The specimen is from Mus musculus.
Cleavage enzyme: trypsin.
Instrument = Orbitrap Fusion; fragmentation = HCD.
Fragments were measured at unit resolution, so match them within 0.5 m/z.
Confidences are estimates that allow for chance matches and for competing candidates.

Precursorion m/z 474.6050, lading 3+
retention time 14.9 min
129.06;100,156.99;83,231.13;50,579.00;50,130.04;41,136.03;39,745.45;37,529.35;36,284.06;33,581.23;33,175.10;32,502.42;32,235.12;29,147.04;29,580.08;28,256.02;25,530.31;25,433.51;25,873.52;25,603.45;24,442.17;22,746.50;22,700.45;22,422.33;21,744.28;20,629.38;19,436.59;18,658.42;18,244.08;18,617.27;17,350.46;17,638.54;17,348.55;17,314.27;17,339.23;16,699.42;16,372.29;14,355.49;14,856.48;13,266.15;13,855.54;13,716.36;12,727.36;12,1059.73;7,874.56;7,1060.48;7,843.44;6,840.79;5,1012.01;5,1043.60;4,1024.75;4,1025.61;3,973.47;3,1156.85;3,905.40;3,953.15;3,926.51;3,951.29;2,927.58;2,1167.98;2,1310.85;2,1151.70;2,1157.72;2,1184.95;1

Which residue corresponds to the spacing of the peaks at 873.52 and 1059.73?
Observed 186.21, residue mass 186.08, matched to tryptophan (W).

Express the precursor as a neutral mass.
1420.793 Da, the result of (m/z minus 1.00728) times 3.

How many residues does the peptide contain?
Length: 11 residues.

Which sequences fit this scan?
KHPWQSELLRK - 99%

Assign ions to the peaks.
129.06 → y1-H2O
147.04 → y1
266.15 → b2
339.23 → b5++
529.35 → y4
579.00 → y9++
629.38 → b10-H2O++
638.54 → b10++ or y10-H2O++
658.42 → y5
745.45 → y6
746.50 → y6 13C
856.48 → y7-NH3
873.52 → y7
874.56 → y7 13C
1059.73 → y8
1156.85 → y9
1157.72 → y9 13C

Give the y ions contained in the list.
y1, y4, y5, y6, y7, y8 and y9.

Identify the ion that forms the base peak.
m/z 129.06 corresponds to y1-H2O, i.e. the last residue (K), charge 1+ after loss of water.